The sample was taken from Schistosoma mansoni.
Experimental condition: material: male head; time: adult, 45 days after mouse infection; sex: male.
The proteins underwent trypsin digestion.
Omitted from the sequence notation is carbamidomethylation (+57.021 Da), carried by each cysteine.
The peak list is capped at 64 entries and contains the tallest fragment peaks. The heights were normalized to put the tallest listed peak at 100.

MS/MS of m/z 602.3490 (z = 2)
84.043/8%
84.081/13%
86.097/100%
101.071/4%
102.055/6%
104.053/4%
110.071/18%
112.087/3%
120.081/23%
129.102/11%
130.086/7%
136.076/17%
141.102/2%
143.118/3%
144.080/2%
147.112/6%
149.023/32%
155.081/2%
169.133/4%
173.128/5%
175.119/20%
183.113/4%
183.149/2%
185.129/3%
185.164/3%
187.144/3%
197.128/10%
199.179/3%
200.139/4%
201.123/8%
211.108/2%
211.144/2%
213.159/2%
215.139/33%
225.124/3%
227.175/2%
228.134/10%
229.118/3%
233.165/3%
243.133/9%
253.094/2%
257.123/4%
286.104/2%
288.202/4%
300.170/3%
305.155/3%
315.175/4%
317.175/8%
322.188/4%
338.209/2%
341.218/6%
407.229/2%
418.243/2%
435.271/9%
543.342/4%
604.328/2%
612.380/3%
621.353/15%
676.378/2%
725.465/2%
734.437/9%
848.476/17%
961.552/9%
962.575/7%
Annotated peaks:
175.12: y_1 +R
322.19: y_2 +F
435.27: y_3 +L
621.35: y_4 +W
734.44: y_5 +L
848.48: y_6 +N
961.55: y_7 +L
243.13: b_2 +EI
305.16: y_2-NH3
418.24: y_3-NH3
604.33: y_4-NH3
225.12: b_2-H2O
338.21: b_3-H2O
102.06: a_1
215.14: a_2
199.18: int IL-CO
200.14: int LN-CO
227.18: int IL
228.13: int LN
300.17: int LW
341.22: int ILN
86.10: imm(L/I)
112.09: imm(R-NH3)
120.08: imm(F)
Suggested sequence: EILNLWLFR
Est. probability: 99%
Modified residues: none; Molecular formula: C59H90N14O13; Matched intensity: 57%; Backbone bonds with an ion: 7 of 8; Protein match: non-specific serine/threonine protein kinase (A0A3G6V9T0)